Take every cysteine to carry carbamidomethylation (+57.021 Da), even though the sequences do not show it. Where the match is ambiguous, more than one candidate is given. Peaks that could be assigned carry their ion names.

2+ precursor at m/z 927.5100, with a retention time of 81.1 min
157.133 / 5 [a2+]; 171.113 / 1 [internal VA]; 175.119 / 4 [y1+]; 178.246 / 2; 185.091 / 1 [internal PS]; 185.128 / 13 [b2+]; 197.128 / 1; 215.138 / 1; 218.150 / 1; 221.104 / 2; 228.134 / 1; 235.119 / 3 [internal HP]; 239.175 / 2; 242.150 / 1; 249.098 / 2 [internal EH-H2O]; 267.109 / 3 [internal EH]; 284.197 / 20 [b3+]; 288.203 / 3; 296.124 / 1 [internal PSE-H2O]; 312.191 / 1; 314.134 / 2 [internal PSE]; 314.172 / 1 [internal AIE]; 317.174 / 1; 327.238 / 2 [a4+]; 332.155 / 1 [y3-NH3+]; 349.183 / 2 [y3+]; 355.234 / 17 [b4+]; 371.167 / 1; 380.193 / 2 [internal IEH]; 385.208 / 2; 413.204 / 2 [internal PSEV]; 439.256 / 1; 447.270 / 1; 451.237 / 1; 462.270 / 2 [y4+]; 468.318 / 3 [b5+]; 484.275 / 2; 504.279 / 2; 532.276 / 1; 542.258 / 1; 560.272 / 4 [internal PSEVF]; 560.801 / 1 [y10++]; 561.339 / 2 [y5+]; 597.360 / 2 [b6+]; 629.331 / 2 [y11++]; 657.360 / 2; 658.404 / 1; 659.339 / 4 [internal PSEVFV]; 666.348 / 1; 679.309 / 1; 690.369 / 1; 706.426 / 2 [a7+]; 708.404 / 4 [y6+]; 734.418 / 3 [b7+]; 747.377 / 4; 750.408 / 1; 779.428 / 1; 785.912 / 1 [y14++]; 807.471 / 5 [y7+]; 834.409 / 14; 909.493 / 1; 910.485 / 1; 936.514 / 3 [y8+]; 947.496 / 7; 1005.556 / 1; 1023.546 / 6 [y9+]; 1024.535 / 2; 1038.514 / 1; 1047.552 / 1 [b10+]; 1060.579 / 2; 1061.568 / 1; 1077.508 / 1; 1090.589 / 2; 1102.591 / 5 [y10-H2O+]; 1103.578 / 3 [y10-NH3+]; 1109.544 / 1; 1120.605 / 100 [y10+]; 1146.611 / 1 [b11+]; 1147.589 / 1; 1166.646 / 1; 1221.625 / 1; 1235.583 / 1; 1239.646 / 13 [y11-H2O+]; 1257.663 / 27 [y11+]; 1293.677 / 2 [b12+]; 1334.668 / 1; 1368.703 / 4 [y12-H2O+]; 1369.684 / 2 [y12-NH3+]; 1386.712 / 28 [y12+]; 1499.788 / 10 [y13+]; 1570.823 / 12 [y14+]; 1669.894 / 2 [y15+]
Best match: AIVAIEHPSEVFVISSR, probability 0.99
Modifications: none | Elemental formula: C84H136N22O25 | Matched intensity: 80% | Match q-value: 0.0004 | Precursor neutral mass: 1853.005 Da

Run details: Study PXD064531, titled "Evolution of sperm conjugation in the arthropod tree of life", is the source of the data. Experimental condition: organism: Cuerna striata; material: spermatostyles (pooled from several males); extract: SDS-PAGE gel slice, in-gel tryptic digest; fraction: gel slice 2. The proteins underwent trypsin digestion. Recorded on Orbitrap Fusion Lumos.